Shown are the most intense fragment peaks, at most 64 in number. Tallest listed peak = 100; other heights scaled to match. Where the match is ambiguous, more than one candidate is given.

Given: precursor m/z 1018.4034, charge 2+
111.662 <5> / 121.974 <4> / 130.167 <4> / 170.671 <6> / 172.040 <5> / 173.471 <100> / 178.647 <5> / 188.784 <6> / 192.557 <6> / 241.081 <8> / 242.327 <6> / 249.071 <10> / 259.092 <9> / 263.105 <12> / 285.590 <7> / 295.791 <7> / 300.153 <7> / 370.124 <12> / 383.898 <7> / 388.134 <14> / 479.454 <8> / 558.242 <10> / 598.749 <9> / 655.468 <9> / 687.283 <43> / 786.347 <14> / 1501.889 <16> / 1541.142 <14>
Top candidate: VAEEEEVAEVEEEEADDD
Probability: 0.90
Next best: n/a
Modified residues: none; Share of listed intensity explained: 30%; Backbone bonds with an ion: 5 of 17; Protein's organism: Homo sapiens; Measured neutral mass: 2034.792 Da
Peak annotations:
- 249.071: y2
- 300.153: b3
- 370.124: EEE-H2O internal
- 388.134: EEE internal
- 558.242: b5
- 687.283: b6
- 786.347: b7

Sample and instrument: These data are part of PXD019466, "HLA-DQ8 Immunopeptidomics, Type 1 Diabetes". The material is from Homo sapiens. The sample: material: B lymphoblastoid cells (EBV-transformed), HLA-DQ8 immunopurified peptides; extract: anti-HLA-DQ immunoaffinity, acid elution. No protease step here; the peptides were measured undigested. Instrument used: Orbitrap Fusion.